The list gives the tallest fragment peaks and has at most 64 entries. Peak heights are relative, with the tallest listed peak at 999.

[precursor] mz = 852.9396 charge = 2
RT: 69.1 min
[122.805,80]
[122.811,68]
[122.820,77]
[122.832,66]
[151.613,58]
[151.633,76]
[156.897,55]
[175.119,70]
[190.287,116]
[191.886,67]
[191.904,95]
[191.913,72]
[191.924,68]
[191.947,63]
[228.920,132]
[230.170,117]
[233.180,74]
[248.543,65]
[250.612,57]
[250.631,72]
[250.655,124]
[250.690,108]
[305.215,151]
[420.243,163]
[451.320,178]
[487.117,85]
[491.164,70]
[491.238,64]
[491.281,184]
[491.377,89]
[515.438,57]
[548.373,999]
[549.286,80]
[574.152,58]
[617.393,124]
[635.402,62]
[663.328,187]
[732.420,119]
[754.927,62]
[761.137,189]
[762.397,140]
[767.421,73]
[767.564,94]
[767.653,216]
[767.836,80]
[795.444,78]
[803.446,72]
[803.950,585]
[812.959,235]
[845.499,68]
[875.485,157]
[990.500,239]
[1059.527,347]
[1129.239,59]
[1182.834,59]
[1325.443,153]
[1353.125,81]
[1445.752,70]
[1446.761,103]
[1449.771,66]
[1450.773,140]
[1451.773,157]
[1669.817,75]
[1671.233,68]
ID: [TMTpro]-DENVLDS[Phospho]PK[TMTpro]
Probability: 99%
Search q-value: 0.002
Species: Mus musculus
Precursor neutral mass: 1703.865 Da
Peptide ends: one end was not made by the enzyme
Residues the ladder does not order: none
Ions assigned: 305.22 is intact tag, 420.24 is b1, 451.32 is y1, 548.37 is y2, 549.29 is b2, 617.39 is y3-98, 663.33 is b3, 732.42 is y4-98, 762.40 is b4, 803.95 is precursor-98^2+, 845.50 is y5-98, 875.49 is b5, 990.50 is b6, 1059.53 is b7-98

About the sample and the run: The sample under study is from Mus musculus. Conditions of this sample: material: whole brain; time: postnatal day 21; extract: phosphopeptide immunoaffinity enrichment. Peptides were produced with trypsin as the protease. Acquisition details: instrument Orbitrap Fusion, fragmentation HCD.